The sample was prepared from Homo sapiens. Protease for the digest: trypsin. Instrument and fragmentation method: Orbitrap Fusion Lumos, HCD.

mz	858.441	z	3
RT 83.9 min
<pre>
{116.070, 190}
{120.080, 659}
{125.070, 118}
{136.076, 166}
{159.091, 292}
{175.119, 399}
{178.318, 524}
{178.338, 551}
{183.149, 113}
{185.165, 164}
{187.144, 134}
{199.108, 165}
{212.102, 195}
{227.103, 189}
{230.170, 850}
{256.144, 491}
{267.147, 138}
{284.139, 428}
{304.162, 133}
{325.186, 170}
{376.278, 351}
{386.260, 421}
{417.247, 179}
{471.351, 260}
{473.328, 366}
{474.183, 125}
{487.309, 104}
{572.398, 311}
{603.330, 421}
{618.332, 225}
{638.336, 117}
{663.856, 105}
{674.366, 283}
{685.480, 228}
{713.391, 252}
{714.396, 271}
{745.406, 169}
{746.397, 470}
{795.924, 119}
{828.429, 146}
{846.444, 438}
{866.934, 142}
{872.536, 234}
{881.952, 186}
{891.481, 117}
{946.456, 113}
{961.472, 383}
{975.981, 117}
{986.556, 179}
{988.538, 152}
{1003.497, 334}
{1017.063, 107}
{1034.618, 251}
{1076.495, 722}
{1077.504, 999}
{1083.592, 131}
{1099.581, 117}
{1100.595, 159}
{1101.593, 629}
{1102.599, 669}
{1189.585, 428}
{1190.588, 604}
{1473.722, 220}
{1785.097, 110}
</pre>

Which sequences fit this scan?
  IK(+229.16)TLGEDDPWLDDTAAWIER - secure

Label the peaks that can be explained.
y1 at 175.12, y2 at 304.16, y3 at 417.25, y4 at 603.33, y5 at 674.37, y6 at 745.41, y7 at 846.44, y8 at 961.47, y9 at 1076.50, y10 at 1189.59, b2 at 471.35, b3 at 572.40, b4 at 685.48, b7 at 986.56, b8 at 1101.59, y7-H2O at 828.43, b8-H2O at 1083.59, imm W at 159.09, whole tag at 230.17, b8 13C at 1102.60, y10 13C at 1190.59

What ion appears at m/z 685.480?
Assignment for m/z 685.480: b4, i.e. the first 4 residues (IKTL), charge 1+.

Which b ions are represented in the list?
b2, b3, b4, b7 and b8.

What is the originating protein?
U4/U6.U5 tri-snRNP-associated protein 1 (SART1, O43290), residues 187 to 206.